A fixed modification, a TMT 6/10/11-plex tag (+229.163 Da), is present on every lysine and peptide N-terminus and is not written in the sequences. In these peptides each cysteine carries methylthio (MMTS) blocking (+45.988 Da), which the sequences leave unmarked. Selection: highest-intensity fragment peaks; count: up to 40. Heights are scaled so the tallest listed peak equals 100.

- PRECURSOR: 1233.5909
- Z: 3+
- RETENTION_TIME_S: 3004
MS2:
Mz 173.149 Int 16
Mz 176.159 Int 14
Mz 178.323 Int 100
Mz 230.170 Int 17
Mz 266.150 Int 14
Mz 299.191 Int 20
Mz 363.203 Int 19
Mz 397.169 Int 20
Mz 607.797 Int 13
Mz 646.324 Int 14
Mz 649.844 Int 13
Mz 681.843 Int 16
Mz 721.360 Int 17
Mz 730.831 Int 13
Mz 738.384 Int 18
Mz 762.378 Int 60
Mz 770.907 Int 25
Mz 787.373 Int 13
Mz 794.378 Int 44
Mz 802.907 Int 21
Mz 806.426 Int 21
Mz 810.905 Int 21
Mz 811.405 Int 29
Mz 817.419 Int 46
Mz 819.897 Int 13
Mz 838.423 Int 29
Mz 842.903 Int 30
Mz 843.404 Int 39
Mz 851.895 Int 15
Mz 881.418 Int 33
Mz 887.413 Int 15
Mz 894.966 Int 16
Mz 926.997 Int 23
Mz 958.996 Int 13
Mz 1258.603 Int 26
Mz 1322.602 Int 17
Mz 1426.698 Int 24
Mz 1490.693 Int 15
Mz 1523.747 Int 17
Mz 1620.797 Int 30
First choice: S(+79.97)PARPASEHM(+15.99)AIEALQPPPAPSQEPEVAM(+15.99)YR - 0.90
Matched intensity: 73% | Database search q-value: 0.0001 | Precursor neutral mass: 3697.751 Da | Stretches of unproven order: P2-R4, P5-A11, L15-Q16, P19-A20, P21-E24, P25-R31
Ion assignments: whole tag (230.170), int. PPA (266.150), int. PPPA (363.203), b1 (397.169), b10-H3PO4++ (646.324), b11-H3PO4++ (681.843), b4 (721.360), b11++ (730.831), b12-H3PO4++ (738.384), y14-CH4SO++ (762.378), b12++ (787.373), y14++ (794.378), b13-H3PO4++ (802.907), y15-CH4SO++ (810.905), y15-CH4SO++ 13C (811.405), y7-CH4SO (817.419), b14-H3PO4++ (838.423), y15++ (842.903), y15++ 13C (843.404), b13++ (851.895), y7 (881.418), b14++ (887.413), b15-H3PO4++ (894.966), b16-H3PO4++ (958.996), y11-CH4SO (1258.603), y11 (1322.602), y13-CH4SO (1426.698), y13 (1490.693), y14-CH4SO (1523.747), y15-CH4SO (1620.797)

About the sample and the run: Species: Mus musculus. The digest was prepared with trypsin. Measurements were performed with Orbitrap Fusion Lumos as the instrument.